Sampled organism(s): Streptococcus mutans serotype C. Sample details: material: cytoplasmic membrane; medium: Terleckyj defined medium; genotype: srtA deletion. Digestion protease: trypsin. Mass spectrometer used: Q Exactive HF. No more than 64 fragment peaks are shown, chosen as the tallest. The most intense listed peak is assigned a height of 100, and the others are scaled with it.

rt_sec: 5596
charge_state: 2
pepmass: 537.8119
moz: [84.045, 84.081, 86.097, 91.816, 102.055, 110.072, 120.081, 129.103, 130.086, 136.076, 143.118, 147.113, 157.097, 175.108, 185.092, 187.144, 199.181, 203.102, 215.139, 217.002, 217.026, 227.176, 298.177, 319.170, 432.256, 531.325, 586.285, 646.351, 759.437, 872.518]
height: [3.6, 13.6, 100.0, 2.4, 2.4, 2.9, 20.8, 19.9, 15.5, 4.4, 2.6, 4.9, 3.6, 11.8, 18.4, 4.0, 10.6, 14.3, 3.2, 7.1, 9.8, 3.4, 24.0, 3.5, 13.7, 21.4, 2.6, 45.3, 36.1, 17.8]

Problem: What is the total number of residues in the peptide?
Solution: The peptide has 10 residues.

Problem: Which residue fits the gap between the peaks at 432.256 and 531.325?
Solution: Peak-to-peak difference 99.069; matches valine (V), residue mass 99.068.

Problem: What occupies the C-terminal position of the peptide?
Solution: Arginine, R.

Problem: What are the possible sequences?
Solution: TTLLDVISGR (secure, 99%)

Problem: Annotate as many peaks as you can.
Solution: 86.097 = imm L/I, 175.108 = a2, 185.092 = b2-H2O, 187.144 = int(TL-CO), 199.181 = int(LL-CO), 203.102 = b2, 215.139 = int(TL), 227.176 = int(LL), 298.177 = b3-H2O, 319.170 = y3, 432.256 = y4, 531.325 = y5, 646.351 = y6, 759.437 = y7, 872.518 = y8

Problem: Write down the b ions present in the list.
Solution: b2.

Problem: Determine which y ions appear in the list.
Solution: y3, y4, y5, y6, y7 and y8.